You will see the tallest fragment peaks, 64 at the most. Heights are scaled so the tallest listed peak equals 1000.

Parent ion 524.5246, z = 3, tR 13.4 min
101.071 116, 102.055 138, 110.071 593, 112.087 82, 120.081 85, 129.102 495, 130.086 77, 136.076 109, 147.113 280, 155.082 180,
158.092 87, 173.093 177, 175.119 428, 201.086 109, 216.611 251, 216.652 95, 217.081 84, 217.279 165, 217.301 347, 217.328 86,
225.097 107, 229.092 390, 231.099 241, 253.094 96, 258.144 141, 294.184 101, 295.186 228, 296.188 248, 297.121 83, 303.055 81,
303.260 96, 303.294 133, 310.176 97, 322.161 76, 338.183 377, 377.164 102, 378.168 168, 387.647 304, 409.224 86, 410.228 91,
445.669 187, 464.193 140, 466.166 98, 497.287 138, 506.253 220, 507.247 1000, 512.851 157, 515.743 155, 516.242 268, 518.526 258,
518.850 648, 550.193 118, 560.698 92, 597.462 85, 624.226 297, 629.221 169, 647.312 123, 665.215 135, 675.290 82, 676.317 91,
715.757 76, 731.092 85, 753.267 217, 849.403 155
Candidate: QADHDDHEC[Carbamidomethyl]C[Carbamidomethyl]ER
Chance of being right: 99%
Molecular formula: C58H86N22O26S2; Calculated mass: 1570.5525 Da; Error: -0.3 ppm; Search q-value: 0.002; Measured neutral mass: 1570.552 Da
Fragment assignments: precursor-NH3(3+) = 518.850, imm(H) = 110.071, y1 = 175.119, y4 = 624.226, precursor-H2O(3+) = 518.526, y5 = 753.267, y6(2+) = 445.669, y9(2+) = 629.221, y3 = 464.193, imm(E) = 102.055, b6-NH3 = 665.215, b5-NH3 = 550.193, a1 = 101.071, b8-NH3(2+) = 466.166, y8(2+) = 560.698, y1-NH3 = 158.092, b3-H2O = 297.121, imm(R-NH3) = 112.087

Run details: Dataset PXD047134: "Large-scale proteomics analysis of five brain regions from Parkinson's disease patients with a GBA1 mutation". The sample was obtained from Homo sapiens. Conditions of this sample: material: brain tissue; clinical group: idiopathic Parkinson's disease. Peptides were produced with trypsin as the protease. Acquisition details: instrument Q Exactive HF, fragmentation HCD.